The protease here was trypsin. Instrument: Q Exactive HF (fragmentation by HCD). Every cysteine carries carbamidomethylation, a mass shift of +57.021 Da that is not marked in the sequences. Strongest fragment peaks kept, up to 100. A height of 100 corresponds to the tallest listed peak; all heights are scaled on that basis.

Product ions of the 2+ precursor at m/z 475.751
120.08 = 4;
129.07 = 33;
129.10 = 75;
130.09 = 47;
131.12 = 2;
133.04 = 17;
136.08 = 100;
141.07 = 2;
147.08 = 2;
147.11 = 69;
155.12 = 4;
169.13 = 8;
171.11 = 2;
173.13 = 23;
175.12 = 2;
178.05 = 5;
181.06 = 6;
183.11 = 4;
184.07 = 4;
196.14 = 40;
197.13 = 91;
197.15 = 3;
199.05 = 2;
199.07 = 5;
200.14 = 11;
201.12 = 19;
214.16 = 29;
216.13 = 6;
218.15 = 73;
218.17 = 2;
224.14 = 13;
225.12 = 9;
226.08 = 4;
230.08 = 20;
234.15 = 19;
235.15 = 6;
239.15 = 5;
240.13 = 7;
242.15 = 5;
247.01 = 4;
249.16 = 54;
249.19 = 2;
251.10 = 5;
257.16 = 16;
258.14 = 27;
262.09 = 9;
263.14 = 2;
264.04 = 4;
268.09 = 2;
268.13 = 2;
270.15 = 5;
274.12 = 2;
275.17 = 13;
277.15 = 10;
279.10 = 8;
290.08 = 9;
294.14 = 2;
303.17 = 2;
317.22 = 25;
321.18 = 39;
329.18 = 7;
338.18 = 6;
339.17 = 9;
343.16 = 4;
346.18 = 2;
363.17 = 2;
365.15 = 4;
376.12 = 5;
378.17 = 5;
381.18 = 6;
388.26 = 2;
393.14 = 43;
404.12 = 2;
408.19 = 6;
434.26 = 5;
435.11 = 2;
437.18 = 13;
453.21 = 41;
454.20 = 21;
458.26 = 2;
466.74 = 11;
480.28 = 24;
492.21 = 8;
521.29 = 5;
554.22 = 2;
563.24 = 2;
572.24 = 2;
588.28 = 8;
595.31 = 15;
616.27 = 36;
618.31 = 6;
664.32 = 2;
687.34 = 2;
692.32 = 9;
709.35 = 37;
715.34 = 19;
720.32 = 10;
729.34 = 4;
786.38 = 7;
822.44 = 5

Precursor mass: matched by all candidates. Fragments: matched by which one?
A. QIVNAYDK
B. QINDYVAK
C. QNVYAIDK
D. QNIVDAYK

B.

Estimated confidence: 99%
Ion assignments: 129.10 is y(1)-H2O, 130.09 is y(1)-NH3, 136.08 is imm Y, 147.11 is y(1), 171.11 is internal-VA, 200.14 is y(2)-H2O, 201.12 is y(2)-NH3, 214.16 is a(2), 218.15 is y(2), 224.14 is b(2)-H2O, 225.12 is b(2)-NH3, 230.08 is internal-ND, 235.15 is internal-YV-CO, 242.15 is b(2), 251.10 is internal-DY-CO, 263.14 is internal-YV, 279.10 is internal-DY, 317.22 is y(3), 338.18 is b(3)-H2O, 339.17 is b(3)-NH3, 343.16 is internal-IND, 346.18 is y(6)-H2O^2, 378.17 is internal-DYV, 393.14 is internal-NDY, 453.21 is b(4)-H2O, 454.20 is b(4)-NH3, 466.74 is parent-H2O^2, 480.28 is y(4), 492.21 is internal-NDYV, 595.31 is y(5), 616.27 is b(5)-H2O, 692.32 is y(6)-NH3, 709.35 is y(6), 715.34 is b(6)-H2O, 786.38 is b(7)-H2O, 822.44 is y(7)